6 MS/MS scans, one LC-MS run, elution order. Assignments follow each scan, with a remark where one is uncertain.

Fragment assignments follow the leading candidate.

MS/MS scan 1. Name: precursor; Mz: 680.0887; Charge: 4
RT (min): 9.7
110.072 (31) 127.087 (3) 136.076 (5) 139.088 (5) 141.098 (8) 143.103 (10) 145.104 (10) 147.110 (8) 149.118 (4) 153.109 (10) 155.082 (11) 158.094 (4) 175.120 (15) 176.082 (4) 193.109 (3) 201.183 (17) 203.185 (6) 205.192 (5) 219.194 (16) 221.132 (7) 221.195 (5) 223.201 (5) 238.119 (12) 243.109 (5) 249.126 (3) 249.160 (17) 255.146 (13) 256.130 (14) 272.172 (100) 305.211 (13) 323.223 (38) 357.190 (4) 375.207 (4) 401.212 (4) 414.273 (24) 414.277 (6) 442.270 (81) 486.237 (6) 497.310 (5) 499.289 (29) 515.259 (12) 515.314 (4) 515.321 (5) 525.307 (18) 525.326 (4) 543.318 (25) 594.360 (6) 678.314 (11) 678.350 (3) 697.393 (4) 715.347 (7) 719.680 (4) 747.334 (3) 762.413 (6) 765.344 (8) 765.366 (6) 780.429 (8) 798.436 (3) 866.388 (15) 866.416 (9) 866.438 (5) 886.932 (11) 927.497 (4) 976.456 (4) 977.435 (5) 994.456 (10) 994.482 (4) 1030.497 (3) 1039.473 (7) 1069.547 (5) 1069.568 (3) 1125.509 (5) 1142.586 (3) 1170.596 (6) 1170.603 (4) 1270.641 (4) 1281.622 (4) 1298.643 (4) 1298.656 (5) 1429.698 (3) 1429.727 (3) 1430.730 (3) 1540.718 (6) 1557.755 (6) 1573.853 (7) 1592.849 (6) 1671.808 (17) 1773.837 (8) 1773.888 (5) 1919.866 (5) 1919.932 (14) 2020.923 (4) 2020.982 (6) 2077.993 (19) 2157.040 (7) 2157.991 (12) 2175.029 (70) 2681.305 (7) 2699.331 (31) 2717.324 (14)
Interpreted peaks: y1 +R at 175.120; y2 +P at 272.172; y6 at 1069.568; y9 +MQT at 1429.727; y11 +NQ at 1671.808; y12^2+ +T at 886.932; y13 +F at 1919.932; y14 +T at 2020.982; y15 +G at 2077.993; y16 +P at 2175.029; b1 +[+304.2054]-H at 442.270; b2 +T at 543.318; b4 +PG at 697.393; b5 +T at 798.436; y1-NH3 at 158.094; y2-NH3 at 255.146; y15-H2O^2+ at 1030.497; y16-H2O at 2157.040; b2-H2O at 525.307; b5-H2O at 780.429; b6-H2O at 927.497; b8-H2O at 1142.586; b9-H2O at 1270.641; b11-H2O^2+ at 765.366; a1 at 414.277; a2 at 515.321; H immonium at 110.072; Y immonium at 136.076; cleaved tag at 305.211; y9 M+1 at 1430.730
Leading candidate: [+304.2054]-HTPGTFTNQMQTSYN[+0.9840]K[+304.2054]PR 40% or [+304.2054]-HTPGTFTNQMQ[+0.9840]TSYNK[+304.2054]PR 30%
Too few site-determining ions to place the modification firmly.

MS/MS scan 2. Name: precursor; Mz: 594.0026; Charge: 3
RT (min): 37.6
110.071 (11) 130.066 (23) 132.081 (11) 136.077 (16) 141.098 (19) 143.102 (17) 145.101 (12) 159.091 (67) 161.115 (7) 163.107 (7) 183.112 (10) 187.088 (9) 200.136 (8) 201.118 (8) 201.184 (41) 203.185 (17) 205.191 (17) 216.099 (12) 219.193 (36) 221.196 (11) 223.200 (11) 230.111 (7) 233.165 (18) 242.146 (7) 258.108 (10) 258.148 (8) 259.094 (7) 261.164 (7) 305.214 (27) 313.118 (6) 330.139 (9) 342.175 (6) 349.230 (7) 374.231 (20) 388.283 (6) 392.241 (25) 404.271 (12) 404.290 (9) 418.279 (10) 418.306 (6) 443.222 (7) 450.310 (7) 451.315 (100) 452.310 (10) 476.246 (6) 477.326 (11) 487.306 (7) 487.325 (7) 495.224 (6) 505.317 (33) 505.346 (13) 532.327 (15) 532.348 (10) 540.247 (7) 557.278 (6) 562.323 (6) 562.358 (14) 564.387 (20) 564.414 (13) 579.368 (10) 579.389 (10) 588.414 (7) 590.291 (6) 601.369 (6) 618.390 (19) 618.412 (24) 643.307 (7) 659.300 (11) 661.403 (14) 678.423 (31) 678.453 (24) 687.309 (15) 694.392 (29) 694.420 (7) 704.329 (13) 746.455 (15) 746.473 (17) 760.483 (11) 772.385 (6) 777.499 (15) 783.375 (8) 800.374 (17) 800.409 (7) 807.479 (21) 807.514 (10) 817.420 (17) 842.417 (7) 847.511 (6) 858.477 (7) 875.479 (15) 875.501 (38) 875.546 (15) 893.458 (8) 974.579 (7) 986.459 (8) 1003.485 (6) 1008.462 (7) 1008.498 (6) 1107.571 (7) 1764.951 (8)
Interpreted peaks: y1 +K[+304.2054] at 451.315; y2 +L at 564.387; y3 +N at 678.453; y4 +V at 777.499; b2 +IF at 261.164; b4 +NT at 476.246; b5 +N at 590.291; b6 +N at 704.329; b7 +L at 817.420; b8 +W at 1003.485; y3-NH3 at 661.403; y4-NH3 at 760.483; y9-H2O^2+ at 694.392; b6-NH3 at 687.309; b7-NH3 at 800.409; b8-NH3 at 986.459; a2 at 233.165; internal-NTN at 330.139; internal-NNL at 342.175; internal-TNNL at 443.222; W immonium at 159.091
Leading candidate: IFNTNNLWVNLK[+304.2054] 99%
PTMs: an iTRAQ 8-plex tag on K12
Precursor error: -7.1 ppm
Backbone bonds with an ion: 9 of 11
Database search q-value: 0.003

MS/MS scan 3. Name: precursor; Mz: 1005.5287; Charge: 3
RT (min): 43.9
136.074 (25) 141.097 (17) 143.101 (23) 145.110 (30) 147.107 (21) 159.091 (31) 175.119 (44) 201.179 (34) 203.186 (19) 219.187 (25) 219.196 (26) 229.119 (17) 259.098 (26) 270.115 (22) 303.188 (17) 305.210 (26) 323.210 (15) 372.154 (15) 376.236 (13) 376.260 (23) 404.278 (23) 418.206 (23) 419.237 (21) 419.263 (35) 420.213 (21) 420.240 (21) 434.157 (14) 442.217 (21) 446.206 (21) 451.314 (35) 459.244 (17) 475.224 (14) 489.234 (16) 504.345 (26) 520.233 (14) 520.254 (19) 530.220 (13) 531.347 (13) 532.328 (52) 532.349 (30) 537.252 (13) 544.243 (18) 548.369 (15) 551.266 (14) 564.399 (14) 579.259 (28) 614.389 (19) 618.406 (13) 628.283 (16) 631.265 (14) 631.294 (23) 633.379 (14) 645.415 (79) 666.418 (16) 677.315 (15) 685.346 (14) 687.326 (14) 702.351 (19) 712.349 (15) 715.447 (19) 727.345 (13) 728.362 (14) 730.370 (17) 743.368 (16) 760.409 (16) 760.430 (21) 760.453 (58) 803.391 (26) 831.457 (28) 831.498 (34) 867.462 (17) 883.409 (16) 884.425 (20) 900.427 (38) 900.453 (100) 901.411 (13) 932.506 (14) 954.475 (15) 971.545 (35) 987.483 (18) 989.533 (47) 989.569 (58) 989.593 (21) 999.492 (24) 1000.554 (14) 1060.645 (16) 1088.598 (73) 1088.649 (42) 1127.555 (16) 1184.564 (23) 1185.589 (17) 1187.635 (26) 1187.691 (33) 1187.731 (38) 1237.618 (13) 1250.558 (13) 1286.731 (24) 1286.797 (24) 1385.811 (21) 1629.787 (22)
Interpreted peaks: y1 +R at 175.119; y3 +HF at 459.244; y6 +GTW at 803.391; y7 +P at 900.453; y9 +QV at 1127.555; y15 at 1629.787; y23^2+ at 1185.589; b1 +[+304.2054]-N at 419.263; b2 +L at 532.349; b3 +L at 645.415; b4 +N[+0.9840] at 760.453; b5 +A at 831.498; b7 +TG at 989.569; b9 +VV at 1187.691; b11 +VV at 1385.811; y3-NH3 at 442.217; y5-H2O at 728.362; y7-NH3 at 883.409; b7-H2O at 971.545; a2 at 504.345; internal-PGSGF at 446.206; W immonium at 159.091; cleaved tag at 305.210
Leading candidate: [+304.2054]-NLLN[+0.9840]ATGVVVVPGSGFGQVPGTWHFR 98%
PTMs: an iTRAQ 8-plex tag on the N-terminus and deamidation on N4
Precursor error: -14.5 ppm
Backbone bonds with an ion: 13 of 25
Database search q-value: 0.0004

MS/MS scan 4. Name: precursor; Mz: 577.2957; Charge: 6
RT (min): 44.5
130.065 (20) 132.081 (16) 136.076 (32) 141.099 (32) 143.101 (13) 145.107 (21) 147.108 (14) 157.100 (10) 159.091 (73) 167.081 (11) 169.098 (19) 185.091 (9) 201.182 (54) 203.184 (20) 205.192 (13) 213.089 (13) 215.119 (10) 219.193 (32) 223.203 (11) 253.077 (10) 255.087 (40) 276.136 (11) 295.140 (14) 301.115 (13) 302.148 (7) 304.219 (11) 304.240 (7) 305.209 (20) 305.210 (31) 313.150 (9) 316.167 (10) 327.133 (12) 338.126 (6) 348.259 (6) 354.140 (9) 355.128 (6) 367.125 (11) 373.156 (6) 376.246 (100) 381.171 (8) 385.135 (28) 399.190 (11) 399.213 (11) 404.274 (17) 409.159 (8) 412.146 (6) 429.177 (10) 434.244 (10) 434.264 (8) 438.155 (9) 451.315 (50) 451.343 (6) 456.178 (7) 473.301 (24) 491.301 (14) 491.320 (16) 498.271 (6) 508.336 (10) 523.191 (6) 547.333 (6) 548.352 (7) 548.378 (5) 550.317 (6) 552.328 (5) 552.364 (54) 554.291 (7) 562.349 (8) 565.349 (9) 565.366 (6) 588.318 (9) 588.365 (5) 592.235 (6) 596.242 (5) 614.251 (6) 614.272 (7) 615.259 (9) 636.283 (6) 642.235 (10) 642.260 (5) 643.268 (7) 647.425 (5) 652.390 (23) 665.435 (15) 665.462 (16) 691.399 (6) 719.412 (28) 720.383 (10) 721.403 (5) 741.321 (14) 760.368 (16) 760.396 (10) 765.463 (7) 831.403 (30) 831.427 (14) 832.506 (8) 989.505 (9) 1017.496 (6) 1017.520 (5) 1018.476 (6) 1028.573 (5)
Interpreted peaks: y1 +K[+304.2054] at 451.315; y2 +T at 552.364; y3 +L at 665.462; b1 +[+304.2054]-A at 376.246; b2 +P at 473.301; b3 +N[+0.9840] at 588.318; b5 +GD at 760.368; b6 +A at 831.403; b7 +W at 1017.496; y3-H2O at 647.425; a1 at 348.259; internal-PSQ-H2O at 295.140; internal-PSQ at 313.150; internal-PN[+0.9840]GD at 385.135; internal-PSQIGA at 554.291; Y immonium at 136.076; W immonium at 159.091; cleaved tag at 305.210
Leading candidate: [+304.2054]-APN[+0.9840]GDAWVEAN[+0.9840]GQQYSPSQIGAFVLTK[+304.2054] 60% or [+304.2054]-APN[+0.9840]GDAWVEANGQQYSPSQIGAFVLTK[+304.2054] with an M+1 precursor 20%
The extra dalton could be deamidation or an isotope peak.

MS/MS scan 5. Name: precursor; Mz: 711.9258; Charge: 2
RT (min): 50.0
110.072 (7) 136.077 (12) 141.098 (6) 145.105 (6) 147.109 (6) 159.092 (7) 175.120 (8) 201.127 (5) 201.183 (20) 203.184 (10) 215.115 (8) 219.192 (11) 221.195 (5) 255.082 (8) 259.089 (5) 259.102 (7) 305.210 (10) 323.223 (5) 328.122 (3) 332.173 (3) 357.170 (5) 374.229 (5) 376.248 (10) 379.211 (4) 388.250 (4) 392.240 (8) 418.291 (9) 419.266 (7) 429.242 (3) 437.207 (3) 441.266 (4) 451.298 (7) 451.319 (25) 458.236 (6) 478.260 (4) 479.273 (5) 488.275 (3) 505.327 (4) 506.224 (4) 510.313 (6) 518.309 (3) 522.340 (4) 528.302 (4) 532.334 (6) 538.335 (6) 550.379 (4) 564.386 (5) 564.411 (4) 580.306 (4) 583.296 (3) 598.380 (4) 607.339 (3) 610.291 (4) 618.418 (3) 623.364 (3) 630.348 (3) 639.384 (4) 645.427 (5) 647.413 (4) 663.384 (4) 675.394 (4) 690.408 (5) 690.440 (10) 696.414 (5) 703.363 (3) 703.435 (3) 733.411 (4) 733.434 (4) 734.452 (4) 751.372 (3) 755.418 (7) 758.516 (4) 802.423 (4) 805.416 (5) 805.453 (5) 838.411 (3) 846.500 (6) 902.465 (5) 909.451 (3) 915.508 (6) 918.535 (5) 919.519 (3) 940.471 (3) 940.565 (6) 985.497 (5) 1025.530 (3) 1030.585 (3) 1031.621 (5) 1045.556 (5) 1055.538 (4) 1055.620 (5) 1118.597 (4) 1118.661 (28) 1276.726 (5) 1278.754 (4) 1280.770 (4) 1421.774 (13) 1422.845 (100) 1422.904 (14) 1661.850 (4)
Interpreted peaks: y1 +R at 175.120; y3 +FG at 379.211; y6 +IVV at 690.440; y7 +D at 805.453; y8 +L at 918.535; y9 +L at 1031.621; b1 +[+304.2054]-S at 392.240; b2 +L at 505.327; b3 +L at 618.418; b4 +D at 733.434; y2-NH3 at 215.115; parent-NH3^2+ at 703.435; cleaved tag at 305.210
Leading candidate: [+304.2054]-SLLDIVVFGR 65%

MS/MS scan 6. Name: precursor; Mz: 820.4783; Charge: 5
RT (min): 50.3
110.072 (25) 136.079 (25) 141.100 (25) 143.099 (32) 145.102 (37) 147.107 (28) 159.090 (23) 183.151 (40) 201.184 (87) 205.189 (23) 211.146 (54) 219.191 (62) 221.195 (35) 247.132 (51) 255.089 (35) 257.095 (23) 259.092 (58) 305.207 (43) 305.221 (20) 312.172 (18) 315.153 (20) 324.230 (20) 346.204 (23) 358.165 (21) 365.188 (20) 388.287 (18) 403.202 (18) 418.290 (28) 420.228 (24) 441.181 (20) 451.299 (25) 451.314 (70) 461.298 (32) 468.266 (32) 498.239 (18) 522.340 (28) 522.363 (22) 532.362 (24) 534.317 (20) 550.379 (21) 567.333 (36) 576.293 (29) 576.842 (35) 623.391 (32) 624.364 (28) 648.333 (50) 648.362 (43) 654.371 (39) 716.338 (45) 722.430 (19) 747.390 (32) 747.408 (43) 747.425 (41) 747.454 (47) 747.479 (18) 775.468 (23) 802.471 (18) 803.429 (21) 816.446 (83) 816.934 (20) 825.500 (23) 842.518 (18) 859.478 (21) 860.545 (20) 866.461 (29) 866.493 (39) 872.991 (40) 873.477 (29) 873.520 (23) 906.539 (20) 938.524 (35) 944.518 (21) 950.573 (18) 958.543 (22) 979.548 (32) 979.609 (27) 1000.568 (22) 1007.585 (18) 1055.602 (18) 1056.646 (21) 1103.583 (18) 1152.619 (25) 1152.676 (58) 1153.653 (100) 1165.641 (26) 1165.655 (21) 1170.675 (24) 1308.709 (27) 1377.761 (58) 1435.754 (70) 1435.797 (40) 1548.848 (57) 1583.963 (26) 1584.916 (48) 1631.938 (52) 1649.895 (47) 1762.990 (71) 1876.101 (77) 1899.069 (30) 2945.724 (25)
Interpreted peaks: y1 +K[+304.2054] at 451.314; y2 +A at 522.363; y3 +T at 623.391; y6 +STF at 958.543; y7 +P at 1055.602; y8 +P at 1152.676; y8^2+ at 576.842; y10^2+ +VK[+304.2054] at 842.518; y11^2+ +Q at 906.539; b3 +[+304.2054]-DLD at 648.362; b4 +V at 747.425; b9 at 1170.675; b10^2+ +H at 654.371; b12 +AG at 1435.797; b13 +I at 1548.848; b14 +T at 1649.895; b15 +I at 1762.990; b16 +L at 1876.101; b23 at 2945.724; b14-H2O at 1631.938; b14-H2O^2+ at 816.446; b15-H2O^2+ at 872.991; internal-ILP at 324.230; H immonium at 110.072
Leading candidate: [+304.2054]-DLDVPVIGGHAGITILPLLSQVK[+304.2054]PPSTFTAK[+304.2054] with an M+1 precursor 95%
PTMs: an iTRAQ 8-plex tag on the N-terminus, an iTRAQ 8-plex tag on K23 and an iTRAQ 8-plex tag on K31
Backbone bonds with an ion: 17 of 30
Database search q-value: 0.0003

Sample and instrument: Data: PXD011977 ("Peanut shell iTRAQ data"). The sample was prepared from Arachis hypogaea. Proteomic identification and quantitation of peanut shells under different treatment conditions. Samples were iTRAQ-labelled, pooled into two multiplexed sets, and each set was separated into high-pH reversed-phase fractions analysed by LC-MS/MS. The sample: run type: fraction series; material: shell; extract: high-pH reversed-phase peptide fraction; itraq channels: mixed treatment conditions. Protease: trypsin. MS/MS acquired on TripleTOF 5600.